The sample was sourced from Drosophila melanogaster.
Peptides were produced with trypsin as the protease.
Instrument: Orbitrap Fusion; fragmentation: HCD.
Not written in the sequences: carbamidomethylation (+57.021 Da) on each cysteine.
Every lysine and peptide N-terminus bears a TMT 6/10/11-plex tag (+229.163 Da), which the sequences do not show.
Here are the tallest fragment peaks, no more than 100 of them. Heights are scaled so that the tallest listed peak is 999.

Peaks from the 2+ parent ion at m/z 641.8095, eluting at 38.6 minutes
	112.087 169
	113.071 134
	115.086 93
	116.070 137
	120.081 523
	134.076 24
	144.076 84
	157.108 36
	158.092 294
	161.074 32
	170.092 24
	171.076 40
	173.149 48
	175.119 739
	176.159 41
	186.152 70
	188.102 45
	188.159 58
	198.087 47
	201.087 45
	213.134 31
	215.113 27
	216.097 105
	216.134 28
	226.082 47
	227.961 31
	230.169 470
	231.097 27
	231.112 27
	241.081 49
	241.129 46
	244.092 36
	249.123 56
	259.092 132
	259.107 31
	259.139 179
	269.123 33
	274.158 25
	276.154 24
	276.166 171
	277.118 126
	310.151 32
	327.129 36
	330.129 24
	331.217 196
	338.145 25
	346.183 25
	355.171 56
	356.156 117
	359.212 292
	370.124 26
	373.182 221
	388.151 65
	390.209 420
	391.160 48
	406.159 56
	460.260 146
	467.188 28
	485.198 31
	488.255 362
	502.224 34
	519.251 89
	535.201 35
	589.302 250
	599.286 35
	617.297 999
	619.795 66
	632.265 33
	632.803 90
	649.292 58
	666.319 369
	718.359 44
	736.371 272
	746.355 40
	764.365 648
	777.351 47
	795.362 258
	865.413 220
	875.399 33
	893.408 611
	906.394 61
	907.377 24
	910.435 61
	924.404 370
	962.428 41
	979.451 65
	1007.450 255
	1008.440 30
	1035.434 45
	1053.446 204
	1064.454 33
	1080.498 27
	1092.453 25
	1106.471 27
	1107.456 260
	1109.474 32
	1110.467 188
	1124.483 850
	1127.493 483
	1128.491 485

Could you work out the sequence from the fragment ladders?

The 2+ precursor at m/z 641.8095 corresponds to a neutral mass of 1281.604 Da.

Reading from the C-terminal end, the y series starts at water plus a proton (19.018):
y1 175.119: +156.101 = R
y2 276.166: +101.047 = T
y3 390.209: +114.043 = N
y4 519.251: +129.042 = E
y5 666.319: +147.068 = F
y6 795.362: +129.043 = E
y7 924.404: +129.042 = E
Beyond the last y ion, up to the whole peptide (MH+): 358.21 = E with the terminal +229.16

b series from the N-terminal end, starting value H+ (1.007):
b1 359.212: +358.205 = E with the terminal +229.16
b2 488.255: +129.043 = E
b3 617.297: +129.042 = E
b4 764.365: +147.068 = F
b5 893.408: +129.043 = E
b6 1007.450: +114.042 = N
Going from the last b ion to the whole peptide (MH+ minus water): 257.15 = possibly R + T (order not shown)

EEEFENTR, calculated mass 1281.604 Da, is the peptide that was matched.

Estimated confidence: near certain
Fragment annotation:
  175.119 y1
  276.166 y2
  390.209 y3
  519.251 y4
  666.319 y5
  795.362 y6
  924.404 y7
  359.212 b1
  488.255 b2
  617.297 b3
  764.365 b4
  893.408 b5
  1007.450 b6
  157.108 y1-H2O
  158.092 y1-NH3
  259.139 y2-NH3
  373.182 y3-NH3
  502.224 y4-NH3
  649.292 y5-NH3
  777.351 y6-H2O
  906.394 y7-H2O
  907.377 y7-NH3
  599.286 b3-H2O
  746.355 b4-H2O
  875.399 b5-H2O
  331.217 a1
  460.260 a2
  589.302 a3
  736.371 a4
  865.413 a5
  979.451 a6
  632.803 precursor-H2O++
  188.102 int NT-CO
  198.087 int NT-H2O
  216.097 int NT
  226.082 int EN-H2O
  231.097 int EE-CO
  241.081 int EE-H2O
  244.092 int EN
  249.123 int EF-CO
  259.092 int EE
  259.107 int EF-H2O
  277.118 int EF
  388.151 int EEF-H2O
  391.160 int FEN
  406.159 int EEF
  535.201 int EEFE
  112.087 imm. R-NH3
  120.081 imm. F
  230.169 whole tag